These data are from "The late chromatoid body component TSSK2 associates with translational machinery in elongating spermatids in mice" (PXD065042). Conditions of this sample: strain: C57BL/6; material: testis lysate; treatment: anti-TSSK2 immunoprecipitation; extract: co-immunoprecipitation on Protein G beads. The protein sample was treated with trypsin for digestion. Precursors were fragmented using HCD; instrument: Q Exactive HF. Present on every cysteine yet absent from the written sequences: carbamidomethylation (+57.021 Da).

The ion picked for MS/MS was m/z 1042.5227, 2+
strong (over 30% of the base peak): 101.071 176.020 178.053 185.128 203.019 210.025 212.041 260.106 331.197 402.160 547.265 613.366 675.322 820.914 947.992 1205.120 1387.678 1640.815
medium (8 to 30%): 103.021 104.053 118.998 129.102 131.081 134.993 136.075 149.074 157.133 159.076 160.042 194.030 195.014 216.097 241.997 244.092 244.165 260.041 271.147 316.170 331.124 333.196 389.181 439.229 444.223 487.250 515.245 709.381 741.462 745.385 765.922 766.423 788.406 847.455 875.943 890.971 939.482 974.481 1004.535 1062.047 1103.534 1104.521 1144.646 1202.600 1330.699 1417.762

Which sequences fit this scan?
* ALMQPGVGQVEWIQPGMSR - very strong, 99%

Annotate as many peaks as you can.
y5+ 547.265, Q immonium 101.071, y15++ 820.914, y15+ 1640.815, y6+ 675.322, y12+ 1387.678, b2+ 185.128, y8+ 974.481, y9+ 1103.534, M immonium 104.053, y7+ 788.406, b3+ 316.170, a2+ 157.133, y10+ 1202.600, y16-H2O++ 875.943, b4+ 444.223, int PGVGQ 439.229

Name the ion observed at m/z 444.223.
The peak at m/z 444.223 comes from b4+, that is, the first 4 residues (ALMQ), charge 1+.